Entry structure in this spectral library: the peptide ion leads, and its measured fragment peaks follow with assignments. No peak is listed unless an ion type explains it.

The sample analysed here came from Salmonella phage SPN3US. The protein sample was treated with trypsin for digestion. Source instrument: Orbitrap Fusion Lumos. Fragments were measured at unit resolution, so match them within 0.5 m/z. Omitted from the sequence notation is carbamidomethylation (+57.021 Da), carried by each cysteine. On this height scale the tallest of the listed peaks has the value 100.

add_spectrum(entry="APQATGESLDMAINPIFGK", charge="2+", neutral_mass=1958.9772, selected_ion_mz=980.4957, peaks=[(141.15, 25, "a2"), (147.19, 12, "y1"), (169.08, 17, "b2"), (186.08, 8, "y2-H2O"), (204.18, 34, "y2"), (269.34, 6, "a3"), (279.22, 16, "b3-H2O"), (297.20, 54, "b3"), (340.33, 8, "a4"), (351.23, 79, "y3"), (352.21, 20, "y3 isotope"), (368.19, 37, "b4"), (369.20, 6, "b4 isotope"), (441.20, 10, "a5"), (451.29, 10, "b5-H2O"), (469.24, 16, "b5"), (526.31, 8, "b6"), (543.31, 6, "y5-H2O"), (561.35, 100, "y5"), (655.33, 9, "b7"), (657.47, 9, "y6-H2O"), (658.33, 11, "y6-NH3"), (675.41, 47, "y6"), (676.48, 24, "y6 isotope"), (742.41, 6, "b8"), (788.47, 16, "y7"), (859.42, 14, "y8"), (860.46, 10, "y8 isotope"), (970.43, 11, "b10"), (971.49, 16, "prec-H2O++"), (990.51, 10, "y9"), (1083.49, 8, "b11-H2O"), (1105.72, 14, "y10")])
How sure: 99%

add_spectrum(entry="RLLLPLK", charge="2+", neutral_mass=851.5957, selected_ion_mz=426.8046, peaks=[(129.17, 29, "a1 or y1-H2O"), (147.15, 35, "y1"), (253.22, 3, "b2-NH3"), (260.24, 7, "y2"), (270.21, 4, "b2"), (355.31, 4, "a3"), (357.26, 13, "y3"), (358.16, 3, "y3 isotope"), (383.34, 15, "b3"), (384.26, 3, "b3 isotope"), (418.08, 9, "prec-H2O++"), (468.40, 17, "a4"), (496.37, 100, "b4"), (497.36, 6, "b4 isotope"), (678.49, 39, "a6 or y6-H2O"), (706.52, 28, "b6")])
How sure: 99%

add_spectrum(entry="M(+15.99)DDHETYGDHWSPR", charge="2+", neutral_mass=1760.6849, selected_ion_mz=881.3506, peaks=[(110.02, 37, "H immonium"), (175.22, 32, "y1"), (255.12, 23, "y2-NH3"), (272.16, 38, "y2"), (359.20, 39, "y3"), (378.10, 14, "b3"), (487.07, 18, "a4"), (515.34, 25, "b4"), (545.44, 33, "y4"), (616.14, 16, "a5"), (644.19, 17, "b5"), (682.36, 100, "y5"), (854.52, 36, "y7"), (1017.38, 27, "y8"), (1080.37, 15, "b9"), (1118.50, 15, "y9")])
How sure: 99%